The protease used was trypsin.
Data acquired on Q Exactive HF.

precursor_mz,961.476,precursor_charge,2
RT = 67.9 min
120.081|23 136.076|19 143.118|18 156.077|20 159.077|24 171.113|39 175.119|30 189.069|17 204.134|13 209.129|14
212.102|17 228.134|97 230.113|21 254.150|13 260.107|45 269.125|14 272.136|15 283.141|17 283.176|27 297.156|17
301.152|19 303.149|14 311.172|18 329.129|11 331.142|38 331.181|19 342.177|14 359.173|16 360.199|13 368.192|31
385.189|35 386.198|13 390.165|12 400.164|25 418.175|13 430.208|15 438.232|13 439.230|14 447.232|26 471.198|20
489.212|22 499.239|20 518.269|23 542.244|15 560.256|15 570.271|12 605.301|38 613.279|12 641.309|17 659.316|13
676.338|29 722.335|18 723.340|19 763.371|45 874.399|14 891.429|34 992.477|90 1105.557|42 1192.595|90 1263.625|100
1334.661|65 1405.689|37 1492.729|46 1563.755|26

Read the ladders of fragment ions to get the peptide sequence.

The precursor at m/z 961.476, charge 2+, has a neutral mass of 1920.937 Da.

y ladder from the C-terminus, baseline water + proton = 19.018:
y1 175.119: +156.101 = R
y3 360.199: +185.080 = a gap consistent with A + N, or G + Q
y4 447.232: +87.033 = S
y5 518.269: +71.037 = A
y6 605.301: +87.032 = S
y7 676.338: +71.037 = A
y8 763.371: +87.033 = S
y9 891.429: +128.058 = Q
y10 992.477: +101.048 = T
y11 1105.557: +113.080 = L/I
y12 1192.595: +87.038 = S
y13 1263.625: +71.030 = A
y14 1334.661: +71.036 = A
y15 1405.689: +71.028 = A
y16 1492.729: +87.040 = S
y17 1563.755: +71.026 = A
Last y ion to whole peptide (MH+): 358.19 = a gap, left open

b fragments, read from the N-terminus, starting with one proton (1.007):
b2 171.113: +170.106 = a gap consistent with A + V, or G + L/I
b3 228.134: +57.021 = G
b4 359.173: +131.039 = M
b5 430.208: +71.035 = A
b(n) 659.316: +229.108 = a gap consistent with Q + T

Partial sequence: <gap 170.106>GMASAAASLTQSASAS<gap 185.080>R. Leu and Ile weigh the same, so both are written L.

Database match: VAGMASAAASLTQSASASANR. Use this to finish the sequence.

170.106 = VA (calculated 170.106)
185.080 = AN (calculated 185.080)
Calculated mass 1920.932 Da; observed 1920.937 Da.

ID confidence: 99%
Peak labels: 143.118 = a2+; 159.077 = int AS; 171.113 = b2+; 175.119 = y1+; 189.069 = int GM; 212.102 = int TQ-H2O; 228.134 = b3+; 230.113 = int TQ; 260.107 = int AGM; 272.136 = y2-NH3+; 301.152 = int ASAA; 331.142 = int AGMA; 331.181 = a4+; 359.173 = b4+; 360.199 = y3+; 430.208 = b5+; 447.232 = y4+; 499.239 = b6-H2O+; 518.269 = y5+; 570.271 = b7-H2O+; 605.301 = y6+; 641.309 = b8-H2O+; 659.316 = b8+; 676.338 = y7+; 763.371 = y8+; 874.399 = y9-NH3+; 891.429 = y9+; 992.477 = y10+; 1105.557 = y11+; 1192.595 = y12+; 1263.625 = y13+; 1334.661 = y14+; 1405.689 = y15+; 1492.729 = y16+; 1563.755 = y17+